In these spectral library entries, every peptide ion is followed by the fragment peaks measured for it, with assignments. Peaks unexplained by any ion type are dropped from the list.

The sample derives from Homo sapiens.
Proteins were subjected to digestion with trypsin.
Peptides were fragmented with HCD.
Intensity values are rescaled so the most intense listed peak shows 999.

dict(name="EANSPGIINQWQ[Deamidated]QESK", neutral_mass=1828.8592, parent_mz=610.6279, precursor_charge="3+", mz_array=[129.103, 147.113, 155.082, 159.092, 173.092, 183.077, 202.082, 216.135, 228.134, 234.145, 243.111, 268.166, 297.120, 345.178, 363.188, 384.152, 473.238, 474.222, 491.246, 538.226, 602.279, 620.290, 651.312, 652.300, 669.321, 806.369, 917.403, 934.427, 1031.450, 1048.470], intensity_array=[316, 248, 751, 615, 217, 490, 238, 191, 288, 692, 212, 527, 366, 357, 215, 505, 220, 433, 449, 302, 493, 911, 329, 420, 252, 999, 305, 191, 209, 438], ann=["y1-H2O", "y1", "int PG", "immonium W", "a2", "b2-H2O", "int NS", "y2-H2O", "int IN", "y2", "int NQ", "int PGI", "b3-H2O", "y3-H2O", "y3", "b4-H2O", "y4-H2O", "y4-NH3", "y4", "b6-H2O", "y5-H2O", "y5", "b7-H2O", "b7-NH3", "b7", "y6", "y7-NH3", "y7", "y8-NH3", "y8"])
ID confidence: 0.99

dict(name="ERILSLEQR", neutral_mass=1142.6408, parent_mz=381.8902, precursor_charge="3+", mz_array=[158.093, 173.129, 175.120, 201.124, 268.142, 269.125, 286.152, 291.175, 303.179, 371.241, 399.237, 414.212, 432.222, 484.327, 494.311, 512.322, 545.307, 571.359, 581.344, 599.354, 614.329, 632.339, 684.445, 712.439], intensity_array=[57, 145, 219, 44, 117, 178, 442, 80, 693, 137, 357, 312, 999, 105, 82, 286, 357, 122, 498, 531, 94, 366, 76, 100], ann=["y1-NH3", "int LS-CO", "y1", "int LS", "b2-H2O", "b2-NH3", "b2", "b5-H2O²⁺", "y2", "a3", "b3", "y3-H2O", "y3", "a4", "b4-H2O", "b4", "y4", "a5", "b5-H2O", "b5", "y5-H2O", "y5", "a6", "b6"])
ID confidence: 0.99